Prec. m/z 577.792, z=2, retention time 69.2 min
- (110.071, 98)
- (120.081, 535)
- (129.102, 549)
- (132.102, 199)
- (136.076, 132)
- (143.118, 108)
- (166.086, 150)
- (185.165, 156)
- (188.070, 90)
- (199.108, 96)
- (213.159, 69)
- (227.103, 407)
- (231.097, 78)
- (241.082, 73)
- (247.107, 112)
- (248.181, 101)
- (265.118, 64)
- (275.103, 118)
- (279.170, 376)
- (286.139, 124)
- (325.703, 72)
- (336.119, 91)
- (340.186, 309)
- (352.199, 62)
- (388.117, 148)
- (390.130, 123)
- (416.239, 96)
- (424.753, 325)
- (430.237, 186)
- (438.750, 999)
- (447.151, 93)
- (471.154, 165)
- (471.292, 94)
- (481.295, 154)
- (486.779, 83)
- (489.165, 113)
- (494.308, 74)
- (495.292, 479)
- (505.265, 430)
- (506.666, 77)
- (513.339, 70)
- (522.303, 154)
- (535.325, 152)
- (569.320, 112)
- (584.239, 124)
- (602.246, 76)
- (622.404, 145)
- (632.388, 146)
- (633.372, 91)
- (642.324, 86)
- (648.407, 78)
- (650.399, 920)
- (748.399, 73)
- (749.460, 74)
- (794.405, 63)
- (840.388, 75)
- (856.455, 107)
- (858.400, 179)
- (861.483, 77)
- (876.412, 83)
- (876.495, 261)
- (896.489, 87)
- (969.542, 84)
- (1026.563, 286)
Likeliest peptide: EEM[+15.9949]TLKQFL (prob. 99%)
Mods: oxidation on M3 | Molecular formula: C51H83N11O17S | Monoisotopic mass: 1153.5689 Da | Matched intensity: 20% | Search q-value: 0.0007 | Source protein: Ubiquitin-like modifier-activating enzyme 1 (UBA1, P22314) | Taxon: Homo sapiens | Order not shown by the fragments: K6-Q7
What each peak is:
- (110.071, 98) = n/a
- (120.081, 535) = imm. F
- (129.102, 549) = n/a
- (132.102, 199) = y1
- (136.076, 132) = n/a
- (143.118, 108) = n/a
- (166.086, 150) = n/a
- (185.165, 156) = n/a
- (188.070, 90) = n/a
- (199.108, 96) = n/a
- (213.159, 69) = n/a
- (227.103, 407) = n/a
- (231.097, 78) = a2
- (241.082, 73) = b2-H2O
- (247.107, 112) = n/a
- (248.181, 101) = n/a
- (265.118, 64) = n/a
- (275.103, 118) = n/a
- (279.170, 376) = y2
- (286.139, 124) = n/a
- (325.703, 72) = n/a
- (336.119, 91) = n/a
- (340.186, 309) = n/a
- (352.199, 62) = n/a
- (388.117, 148) = b3-H2O
- (390.130, 123) = n/a
- (416.239, 96) = n/a
- (424.753, 325) = n/a
- (430.237, 186) = n/a
- (438.750, 999) = n/a
- (447.151, 93) = n/a
- (471.154, 165) = n/a
- (471.292, 94) = n/a
- (481.295, 154) = n/a
- (486.779, 83) = n/a
- (489.165, 113) = b4-H2O
- (494.308, 74) = n/a
- (495.292, 479) = n/a
- (505.265, 430) = n/a
- (506.666, 77) = n/a
- (513.339, 70) = n/a
- (522.303, 154) = n/a
- (535.325, 152) = y4
- (569.320, 112) = n/a
- (584.239, 124) = n/a
- (602.246, 76) = b5-H2O
- (622.404, 145) = n/a
- (632.388, 146) = n/a
- (633.372, 91) = n/a
- (642.324, 86) = n/a
- (648.407, 78) = y5
- (650.399, 920) = n/a
- (748.399, 73) = n/a
- (749.460, 74) = y6
- (794.405, 63) = n/a
- (840.388, 75) = n/a
- (856.455, 107) = n/a
- (858.400, 179) = b7-H2O
- (861.483, 77) = n/a
- (876.412, 83) = b7
- (876.495, 261) = n/a
- (896.489, 87) = y7
- (969.542, 84) = n/a
- (1026.563, 286) = n/a
Likely co-fragmented peptide: KGITLHPELF, charge 2, m/z 577.83; its peaks: 166.086 y1, 505.265 y4, 513.339 b5, 642.324 y5, 650.399 b6, 856.455 y7, 876.495 b8, 969.542 y8, 1026.563 y9

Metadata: The sample under study is from Homo sapiens. Sample conditions: extract: HLA-I bound peptides (immunoprecipitation). Data were acquired on peptides that had not been treated with a protease. Setup: Orbitrap Fusion Lumos, HCD.